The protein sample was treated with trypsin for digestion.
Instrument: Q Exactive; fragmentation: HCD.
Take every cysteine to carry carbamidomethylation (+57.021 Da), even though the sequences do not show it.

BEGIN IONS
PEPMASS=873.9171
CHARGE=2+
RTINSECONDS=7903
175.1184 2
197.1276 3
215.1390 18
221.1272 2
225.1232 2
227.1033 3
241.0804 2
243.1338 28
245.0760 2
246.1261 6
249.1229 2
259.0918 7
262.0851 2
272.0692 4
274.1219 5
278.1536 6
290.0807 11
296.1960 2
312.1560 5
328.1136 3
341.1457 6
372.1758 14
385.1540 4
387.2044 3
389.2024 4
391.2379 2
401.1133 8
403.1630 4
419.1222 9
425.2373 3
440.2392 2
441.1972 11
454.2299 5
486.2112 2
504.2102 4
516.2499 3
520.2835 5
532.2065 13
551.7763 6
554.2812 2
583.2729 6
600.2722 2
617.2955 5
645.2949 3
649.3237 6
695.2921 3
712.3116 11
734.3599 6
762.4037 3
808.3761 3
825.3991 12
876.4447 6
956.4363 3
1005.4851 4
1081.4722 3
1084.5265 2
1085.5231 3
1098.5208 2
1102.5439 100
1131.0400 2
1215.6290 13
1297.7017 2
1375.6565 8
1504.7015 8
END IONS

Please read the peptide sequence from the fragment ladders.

The neutral mass of the precursor (m/z 873.9171, 2+) is 1745.820 Da.

With water plus a proton (19.018) as the starting point, the y ladder from the C-terminus reads:
y2 278.1536: +259.1358 = a gap (could be K + M, in either order)
y3 391.2379: +113.0843 = L/I
y4 520.2835: +129.0456 = E
y5 649.3237: +129.0402 = E
y6 762.4037: +113.0800 = L/I
y7 876.4447: +114.0410 = N
y8 1005.4851: +129.0404 = E
y9 1102.5439: +97.0588 = P
y10 1215.6290: +113.0851 = L/I
y11 1375.6565: +160.0275 = C(+57.02)
y12 1504.7015: +129.0450 = E
Delta mass, final y ion to intact peptide (MH+): 242.13 = a gap (could be E + L/I, or K + N, in either order)

b series, read from the N-terminus, beginning at a proton (1.007):
b2 243.1338: +242.1265 = a gap (could be E + L/I, or K + N, in either order)
b3 372.1758: +129.0420 = E
b4 532.2065: +160.0307 = C(+57.02)
b5 645.2949: +113.0884 = L/I
b? 1098.5208: +453.2259 = a gap of unknown composition

The steps fix [gap 242.1265]ECLPENLEEL[gap 259.1358], where a mass stands for residues that they leave open. L = Leu or Ile.

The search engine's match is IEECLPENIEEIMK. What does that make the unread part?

Gap 242.1265 -> IE (242.127)
Gap 259.1358 -> MK (259.135)
Whole peptide: calculated 1745.822 Da, measured 1745.820.

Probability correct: 99%
Ions assigned: 215.14 is a2, 225.12 is b2-18, 227.10 is int PE, 241.08 is int EE-18, 243.13 is b2, 246.13 is int CL-28, 259.09 is int EE, 262.09 is int EC-28, 272.07 is int EC-18, 274.12 is int CL, 278.15 is y2, 290.08 is int EC, 341.15 is int PEN, 372.18 is b3, 385.15 is int ECL-18, 391.24 is y3, 401.11 is int EEC-18, 403.16 is int ECL, 419.12 is int EEC, 454.23 is int LPEN, 504.21 is a4, 520.28 is y4, 532.21 is b4, 551.78 is y9^2, 583.27 is int PENIE, 617.30 is a5, 645.29 is b5, 649.32 is y5, 712.31 is int PENIEE, 762.40 is y6, 808.38 is y13-18^2, 876.44 is y7, 1005.49 is y8, 1084.53 is y9-18, 1085.52 is y9-17, 1098.52 is b9, 1102.54 is y9, 1215.63 is y10, 1375.66 is y11, 1504.70 is y12